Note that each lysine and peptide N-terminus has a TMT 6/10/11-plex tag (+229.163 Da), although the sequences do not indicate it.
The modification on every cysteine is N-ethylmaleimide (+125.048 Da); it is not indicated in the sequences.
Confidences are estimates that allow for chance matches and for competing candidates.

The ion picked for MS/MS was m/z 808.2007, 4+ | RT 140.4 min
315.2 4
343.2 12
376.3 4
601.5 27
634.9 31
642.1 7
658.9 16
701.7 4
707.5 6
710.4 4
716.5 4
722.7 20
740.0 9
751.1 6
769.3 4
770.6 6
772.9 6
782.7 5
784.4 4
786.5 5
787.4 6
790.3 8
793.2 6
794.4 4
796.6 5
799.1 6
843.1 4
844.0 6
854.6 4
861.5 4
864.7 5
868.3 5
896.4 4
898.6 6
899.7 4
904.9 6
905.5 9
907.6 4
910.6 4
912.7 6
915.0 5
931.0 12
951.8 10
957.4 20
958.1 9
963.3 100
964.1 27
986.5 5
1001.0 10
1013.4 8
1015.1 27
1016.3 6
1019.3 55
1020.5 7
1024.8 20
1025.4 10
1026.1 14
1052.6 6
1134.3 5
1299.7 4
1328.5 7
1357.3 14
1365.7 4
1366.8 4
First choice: LPPMSEELSDKIDDLAQEIKDR (prob. 99%)
Formula: C132[13C]12H240N31[15N]3O46S
Monoisotopic mass: 3228.7520 Da
Precursor mass error: +6.7 ppm
Source protein: Laminin subunit alpha-2 (Lama2, Q60675)
Precursor neutral mass: 3228.774 Da
Assigned peaks:
y8(2+)	601.5
y9(2+)	658.9
y10(2+)	716.5
y11(2+)	772.9
y12(2+)	951.8
y12(3+)	634.9
y14(2+)	1052.6
y15(3+)	740.0
y20(3+)	931.0
y21(3+)	963.3
b1	343.2
b7	1013.4
b10	1328.5
b14(2+)	1015.1
b21(3+)	1019.3
y9-NH3	1299.7
b13(2+) or y21-H2O(3+)	957.4

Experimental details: The sample is from Mus musculus. Proteins were cut into peptides with trypsin. Run on LTQ Orbitrap Velos, fragmented with CID. Low-resolution MS/MS; allow 0.5 m/z on fragment masses.